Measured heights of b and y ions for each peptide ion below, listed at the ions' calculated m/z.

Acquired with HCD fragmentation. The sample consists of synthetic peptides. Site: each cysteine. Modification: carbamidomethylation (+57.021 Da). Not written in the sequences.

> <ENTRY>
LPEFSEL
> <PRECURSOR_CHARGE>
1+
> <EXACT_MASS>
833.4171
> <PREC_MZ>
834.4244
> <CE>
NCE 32
peak_mz,rel. int. %,Annotation
211.14,48.0,b2
261.14,7.0,y2
340.19,100.0,b3
348.18,8.0,y3
487.26,37.0,b4
495.24,14.0,y4
574.29,18.0,b5
624.29,6.0,y5
703.33,42.0,b6
721.34,87.0,y6

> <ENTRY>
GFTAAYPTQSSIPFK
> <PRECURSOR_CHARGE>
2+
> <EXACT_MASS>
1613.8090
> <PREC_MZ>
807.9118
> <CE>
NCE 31
peak_mz,rel. int. %,Annotation
147.11,7.0,y1
205.10,12.0,b2
294.18,7.0,y2
306.14,21.0,b3
377.18,12.0,b4
391.23,68.0,y3
448.22,19.0,b5
502.77,11.0,y9²⁺
504.32,7.0,y4
584.31,8.0,y10²⁺
591.35,5.0,y5
611.28,7.0,b6
678.38,8.0,y6
806.44,4.0,y7
907.49,6.0,y8
1004.54,100.0,y9
1167.60,30.0,y10
1238.64,14.0,y11
1309.68,5.0,y12
1410.73,1.0,y13

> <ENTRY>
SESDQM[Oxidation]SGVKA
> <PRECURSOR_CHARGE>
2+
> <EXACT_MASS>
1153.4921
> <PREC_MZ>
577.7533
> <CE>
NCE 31
peak_mz,rel. int. %,Annotation
217.08,78.0,b2
218.15,41.0,y2
304.11,7.0,b3
317.22,3.0,y3
368.69,5.0,y7²⁺
374.24,10.0,y4
419.14,2.0,b4
426.20,2.0,y8²⁺
461.27,19.0,y5
469.72,5.0,y9²⁺
547.20,3.0,b5
608.31,19.0,y6
736.37,19.0,y7
851.39,21.0,y8
938.42,100.0,y9

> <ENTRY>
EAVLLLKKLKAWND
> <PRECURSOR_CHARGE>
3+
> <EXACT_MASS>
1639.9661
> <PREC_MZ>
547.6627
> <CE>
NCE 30
peak_mz,rel. int. %,Annotation
134.04,47.2,y1
201.09,11.3,b2
248.09,58.5,y2
300.16,26.4,b3
413.24,15.1,b4
434.17,20.8,y3
437.74,34.0,y7²⁺
504.84,9.4,b9²⁺
505.20,9.4,y4
526.32,20.8,b5
568.89,13.2,b10²⁺
604.41,17.0,b11²⁺
633.30,35.8,y5
639.41,7.6,b6
697.45,34.0,b12²⁺
746.38,100.0,y6
754.47,11.3,b13²⁺
767.50,56.6,b7
874.48,66.0,y7